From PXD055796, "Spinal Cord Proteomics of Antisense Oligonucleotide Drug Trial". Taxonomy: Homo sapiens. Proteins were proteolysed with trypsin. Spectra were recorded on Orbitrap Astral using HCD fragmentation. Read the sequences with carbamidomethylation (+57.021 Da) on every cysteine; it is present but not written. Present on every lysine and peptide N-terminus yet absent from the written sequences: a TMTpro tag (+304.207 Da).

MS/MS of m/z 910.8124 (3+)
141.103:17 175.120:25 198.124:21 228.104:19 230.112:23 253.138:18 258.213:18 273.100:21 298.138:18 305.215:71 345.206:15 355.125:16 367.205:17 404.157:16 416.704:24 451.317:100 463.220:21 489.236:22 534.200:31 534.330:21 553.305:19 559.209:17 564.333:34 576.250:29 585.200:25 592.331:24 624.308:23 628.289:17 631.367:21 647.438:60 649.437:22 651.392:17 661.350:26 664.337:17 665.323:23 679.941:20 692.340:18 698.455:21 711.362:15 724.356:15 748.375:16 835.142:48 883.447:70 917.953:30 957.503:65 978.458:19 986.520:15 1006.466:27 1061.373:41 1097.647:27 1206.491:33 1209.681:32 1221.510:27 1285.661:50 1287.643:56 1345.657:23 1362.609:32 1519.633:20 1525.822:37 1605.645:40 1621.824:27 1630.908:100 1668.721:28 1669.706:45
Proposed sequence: EGTCPEAPTDECKPVK
Chance of being right: 0.90
Molecular formula: C98[13C]21H195N23[15N]6O38S2; Error: -1.2 ppm; Matched intensity: 16%; Backbone bonds with an ion: 3 of 15; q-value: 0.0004; Source protein: Serotransferrin (TF, P02787); Residues: 347-362; Protein's organism: Homo sapiens; Neutral mass: 2729.415 Da; Order not shown by the fragments: E1-D10, E11-K13, P14-V15
Peak labels: y1 at 451.317; y3 at 647.438; b10 at 1362.609; a3 at 564.333; tag ion at 305.215